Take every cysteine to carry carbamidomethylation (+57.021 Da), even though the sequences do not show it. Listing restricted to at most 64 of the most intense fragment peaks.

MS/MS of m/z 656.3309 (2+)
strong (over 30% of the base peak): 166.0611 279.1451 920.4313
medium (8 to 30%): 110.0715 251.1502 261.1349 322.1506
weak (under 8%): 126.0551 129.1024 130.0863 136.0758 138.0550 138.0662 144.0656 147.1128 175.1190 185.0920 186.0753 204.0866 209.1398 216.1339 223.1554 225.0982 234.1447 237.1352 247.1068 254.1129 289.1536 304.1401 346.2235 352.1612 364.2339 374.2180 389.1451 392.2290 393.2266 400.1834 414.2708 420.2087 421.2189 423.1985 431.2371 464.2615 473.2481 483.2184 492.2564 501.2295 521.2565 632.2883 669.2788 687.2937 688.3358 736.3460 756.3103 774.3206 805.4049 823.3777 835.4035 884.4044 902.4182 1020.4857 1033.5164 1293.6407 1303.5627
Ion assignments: 147.11 is y1, 234.14 is y2, 420.21 is y4, 521.26 is y5, 736.35 is y7, 823.38 is y8, 920.43 is y9, 1033.52 is y10, 166.06 is b1, 279.15 is b2, 392.23 is b3, 129.10 is y1-H2O, 130.09 is y1-NH3, 216.13 is y2-H2O, 632.29 is y6-NH3, 902.42 is y9-H2O, 261.13 is b2-H2O, 374.22 is b3-H2O, 138.07 is a1, 251.15 is a2, 364.23 is a3, 185.09 is int PS, 400.18 is int PSSQ, 501.23 is int PSSQT, 110.07 is immonium H
Rank 1: [Formyl]-HLIPSSQTGESK - good, 90%
Chemical formula: C55H90N16O21 | Calculated monoisotopic mass: 1310.6466 Da | Mass error: +0.5 ppm | Neutral mass: 1310.647 Da | Order taken from the database: S6-Q7, G9-E10

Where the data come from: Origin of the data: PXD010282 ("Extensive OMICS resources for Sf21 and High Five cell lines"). The study covers Spodoptera frugiperda and Trichoplusia ni. Conditions of this sample: strain: Sf21; material: cells; extract: tryptic peptides, high pH reversed-phase prefractionated; method: MaxQuant Andromeda peak list, HCD FTMS. Enzyme used for proteolysis: trypsin. Processing: isotope clusters collapsed and converted to charge 1; other peaks left as measured.